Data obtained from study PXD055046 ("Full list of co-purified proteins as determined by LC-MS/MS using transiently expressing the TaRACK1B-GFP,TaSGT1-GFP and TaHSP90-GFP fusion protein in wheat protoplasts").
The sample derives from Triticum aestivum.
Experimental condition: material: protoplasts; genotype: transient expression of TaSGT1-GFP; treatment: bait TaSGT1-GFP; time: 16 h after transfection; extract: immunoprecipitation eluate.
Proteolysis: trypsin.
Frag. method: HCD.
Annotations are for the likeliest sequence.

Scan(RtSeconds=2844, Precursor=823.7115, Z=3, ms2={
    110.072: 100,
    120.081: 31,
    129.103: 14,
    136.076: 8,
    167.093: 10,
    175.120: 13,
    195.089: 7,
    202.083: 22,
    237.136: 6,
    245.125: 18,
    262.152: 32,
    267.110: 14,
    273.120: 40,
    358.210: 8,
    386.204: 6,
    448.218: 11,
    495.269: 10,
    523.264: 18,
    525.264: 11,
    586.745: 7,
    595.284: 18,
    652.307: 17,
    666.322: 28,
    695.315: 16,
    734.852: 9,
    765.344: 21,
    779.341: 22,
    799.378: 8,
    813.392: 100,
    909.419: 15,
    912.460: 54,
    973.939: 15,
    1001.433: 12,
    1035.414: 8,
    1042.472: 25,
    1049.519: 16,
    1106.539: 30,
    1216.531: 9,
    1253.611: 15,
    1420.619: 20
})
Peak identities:
m/z 175.120: y1 +R
m/z 262.152: y2 +S
m/z 448.218: y4 +GE
m/z 595.284: y5 +F
m/z 666.322: y6 +A
m/z 813.392: y7 +F
m/z 912.460: y8 +V
m/z 1049.519: y9 +H
m/z 525.264: y9^2+
m/z 1106.539: y10 +G
m/z 1253.611: y11 +F
m/z 734.852: y13^2+ +SQ
m/z 909.419: y16^2+ +FSD
m/z 973.939: y17^2+ +E
m/z 1042.472: y18^2+ +H
m/z 202.083: b3 +SGG
m/z 273.120: b4 +A
m/z 386.204: b5 +I
m/z 523.264: b6 +H
m/z 652.307: b7 +E
m/z 799.378: b8 +F
m/z 1001.433: b10 +SD
m/z 1216.531: b12 +SQ
m/z 1420.619: b14 +FG
m/z 779.341: b15^2+ +H
m/z 245.125: y2-NH3
m/z 358.210: a5
m/z 495.269: a6
m/z 167.093: internal GH-CO
m/z 195.089: internal GH
m/z 237.136: internal HV
m/z 267.110: internal HE
m/z 110.072: H immonium
m/z 120.081: F immonium
Assignment: SGGAIHEFSDSQFGHVFAFGESR
Conf.: 0.99
Mods: none | Theoretical neutral mass: 2468.1145 Da | Precursor mass error: -0.8 ppm | Intensity explained: 91%